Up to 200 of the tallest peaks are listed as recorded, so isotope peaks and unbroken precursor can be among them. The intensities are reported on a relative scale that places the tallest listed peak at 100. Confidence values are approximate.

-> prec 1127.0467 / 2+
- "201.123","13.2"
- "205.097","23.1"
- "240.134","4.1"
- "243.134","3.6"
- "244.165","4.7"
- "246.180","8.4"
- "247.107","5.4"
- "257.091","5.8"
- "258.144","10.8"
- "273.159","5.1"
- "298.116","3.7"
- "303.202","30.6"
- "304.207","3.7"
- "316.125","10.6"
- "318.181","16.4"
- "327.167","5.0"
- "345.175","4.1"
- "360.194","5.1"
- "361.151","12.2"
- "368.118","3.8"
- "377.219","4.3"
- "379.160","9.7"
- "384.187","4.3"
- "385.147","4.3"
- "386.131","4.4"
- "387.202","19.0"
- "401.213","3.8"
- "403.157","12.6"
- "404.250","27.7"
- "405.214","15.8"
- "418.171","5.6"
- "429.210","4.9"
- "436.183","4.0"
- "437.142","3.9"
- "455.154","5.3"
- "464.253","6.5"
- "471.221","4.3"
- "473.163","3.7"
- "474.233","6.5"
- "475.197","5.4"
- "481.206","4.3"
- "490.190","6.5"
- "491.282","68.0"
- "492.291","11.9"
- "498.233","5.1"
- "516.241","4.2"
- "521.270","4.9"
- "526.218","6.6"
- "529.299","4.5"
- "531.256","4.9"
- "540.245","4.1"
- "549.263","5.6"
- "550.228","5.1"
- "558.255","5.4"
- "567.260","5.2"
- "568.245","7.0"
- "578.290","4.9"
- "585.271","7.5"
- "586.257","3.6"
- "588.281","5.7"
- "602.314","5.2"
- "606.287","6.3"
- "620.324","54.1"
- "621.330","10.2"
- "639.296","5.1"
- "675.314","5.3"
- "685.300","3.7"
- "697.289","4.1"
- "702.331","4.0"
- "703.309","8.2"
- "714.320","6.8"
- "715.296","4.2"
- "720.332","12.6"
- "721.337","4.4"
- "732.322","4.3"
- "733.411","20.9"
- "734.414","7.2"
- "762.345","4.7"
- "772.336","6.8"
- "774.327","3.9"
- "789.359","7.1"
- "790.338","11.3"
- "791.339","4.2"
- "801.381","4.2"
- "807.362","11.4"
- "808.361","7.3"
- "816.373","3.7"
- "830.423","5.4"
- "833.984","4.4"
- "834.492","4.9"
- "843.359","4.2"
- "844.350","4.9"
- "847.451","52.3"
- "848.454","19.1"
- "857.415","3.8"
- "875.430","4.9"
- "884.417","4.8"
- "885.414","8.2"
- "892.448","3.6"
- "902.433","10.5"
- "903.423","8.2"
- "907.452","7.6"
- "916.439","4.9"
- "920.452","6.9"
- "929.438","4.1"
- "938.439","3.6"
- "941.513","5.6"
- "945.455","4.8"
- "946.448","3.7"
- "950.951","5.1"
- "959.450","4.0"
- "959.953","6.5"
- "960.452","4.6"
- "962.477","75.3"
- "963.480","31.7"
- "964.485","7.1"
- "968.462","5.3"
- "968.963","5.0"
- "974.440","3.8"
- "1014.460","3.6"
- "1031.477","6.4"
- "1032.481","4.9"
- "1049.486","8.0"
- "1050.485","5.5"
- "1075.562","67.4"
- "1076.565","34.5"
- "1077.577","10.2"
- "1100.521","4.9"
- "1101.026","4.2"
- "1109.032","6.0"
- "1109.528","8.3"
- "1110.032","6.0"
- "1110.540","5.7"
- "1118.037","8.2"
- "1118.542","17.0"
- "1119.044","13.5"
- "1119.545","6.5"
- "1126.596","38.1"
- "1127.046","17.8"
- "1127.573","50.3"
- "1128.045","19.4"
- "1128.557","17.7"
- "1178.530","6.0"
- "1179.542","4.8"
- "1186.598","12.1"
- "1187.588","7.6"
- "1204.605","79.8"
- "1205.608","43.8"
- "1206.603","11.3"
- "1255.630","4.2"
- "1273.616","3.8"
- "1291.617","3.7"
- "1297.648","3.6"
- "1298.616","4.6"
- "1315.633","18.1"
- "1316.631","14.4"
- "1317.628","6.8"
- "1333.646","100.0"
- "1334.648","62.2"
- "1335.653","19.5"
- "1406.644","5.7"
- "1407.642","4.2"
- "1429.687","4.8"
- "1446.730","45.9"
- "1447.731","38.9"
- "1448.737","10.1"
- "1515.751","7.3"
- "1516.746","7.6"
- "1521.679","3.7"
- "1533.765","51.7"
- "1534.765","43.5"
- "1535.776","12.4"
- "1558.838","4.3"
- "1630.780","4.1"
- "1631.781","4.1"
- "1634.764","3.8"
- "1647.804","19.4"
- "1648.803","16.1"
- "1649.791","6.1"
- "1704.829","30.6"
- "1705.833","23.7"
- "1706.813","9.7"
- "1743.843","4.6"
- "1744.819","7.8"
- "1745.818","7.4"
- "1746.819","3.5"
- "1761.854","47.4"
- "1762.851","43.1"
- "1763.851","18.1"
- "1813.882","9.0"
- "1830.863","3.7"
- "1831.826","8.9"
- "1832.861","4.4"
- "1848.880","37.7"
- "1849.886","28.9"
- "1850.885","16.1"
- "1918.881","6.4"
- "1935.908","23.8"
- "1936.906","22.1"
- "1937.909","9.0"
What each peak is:
246.180	y2
303.202	y3
404.250	y4
491.282	y5
620.324	y6
733.411	y7
847.451	y8
962.477	y9
1075.562	y10
1204.605	y11
1333.646	y12
1446.730	y13
1533.765	y14
1647.804	y15
1704.829	y16
1761.854	y17
1848.880	y18
1935.908	y19
968.462	y19 2+
205.097	b2
318.181	b3
405.214	b4
549.263	b6
606.287	b7
720.332	b8
807.362	b9
920.452	b10
1049.486	b11
1178.530	b12
1291.617	b13
1406.644	b14
602.314	y6-H2O
830.423	y8-NH3
945.455	y9-NH3
1186.598	y11-H2O
1315.633	y12-H2O
1515.751	y14-H2O
1516.746	y14-NH3
1630.780	y15-NH3
1743.843	y17-H2O
1830.863	y18-H2O
916.439	y18-NH3 2+
1918.881	y19-NH3
959.450	y19-H2O 2+
959.953	y19-NH3 2+
387.202	b4-H2O
474.233	b5-H2O
531.256	b6-H2O
588.281	b7-H2O
703.309	b8-NH3
789.359	b9-H2O
790.338	b9-NH3
902.433	b10-H2O
903.423	b10-NH3
1031.477	b11-H2O
1273.616	b13-H2O
1831.826	b18-H2O
377.219	a4
521.270	a6
578.290	a7
892.448	a10
1118.037	precursor-H2O 2+
1118.542	precursor-NH3 2+
1127.046	precursor 2+
201.123	int(IS)
240.134	int(GIS-H2O)
243.134	int(LE)
258.144	int(GIS)
316.125	int(SGGN)
345.175	int(GISS)
304.207	y3 M+1
621.330	y6 M+1
721.337	b8 M+1
734.414	y7 M+1
791.339	b9-NH3 M+1
808.361	b9 M+1
848.454	y8 M+1
960.452	y19-NH3 2+ M+1
963.480	y9 M+1
964.485	y9 M+2
968.963	y19 2+ M+1
1032.481	b11-H2O M+1
1050.485	b11 M+1
1076.565	y10 M+1
1077.577	y10 M+2
1119.044	precursor-NH3 2+ M+1
1119.545	precursor-NH3 2+ M+2
1179.542	b12 M+1
1205.608	y11 M+1
1206.603	y11 M+2
1316.631	y12-H2O M+1
1317.628	y12-H2O M+2
1334.648	y12 M+1
1335.653	y12 M+2
1407.642	b14 M+1
1447.731	y13 M+1
1448.737	y13 M+2
1534.765	y14 M+1
1535.776	y14 M+2
1631.781	y15-NH3 M+1
1648.803	y15 M+1
1705.833	y16 M+1
1762.851	y17 M+1
1763.851	y17 M+2
1849.886	y18 M+1
1850.885	y18 M+2
1936.906	y19 M+1
1937.909	y19 M+2
Candidate peptides:
1) FGISSGGNSLEELDNLESTGVK | 99%
Modified residues: none | Molecular formula: C95H153N25O38 | Explained intensity: 76% | Cleavages seen: 19 of 21 | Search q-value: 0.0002 | Protein: Uncharacterized lipoprotein aq_1262 (aq_1262, O67301) | Protein positions: 528-549 | Protein's organism: Aquifex aeolicus | Precursor neutral mass: 2252.079 Da | Peptide ends: one end was not made by the enzyme

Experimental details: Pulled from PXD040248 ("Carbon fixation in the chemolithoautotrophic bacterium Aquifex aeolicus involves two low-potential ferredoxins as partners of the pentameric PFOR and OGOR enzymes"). Derived from Aquifex aeolicus. Conditions of this sample: strain: VF5; material: cells; medium: SME mineral medium with thiosulfate under H2/CO2; time: late exponential phase; extract: total protein extract (5% SDS), S-Trap digestion. Proteolysis was carried out with trypsin. Mass spectrometer: Q Exactive. Fragmentation method: HCD.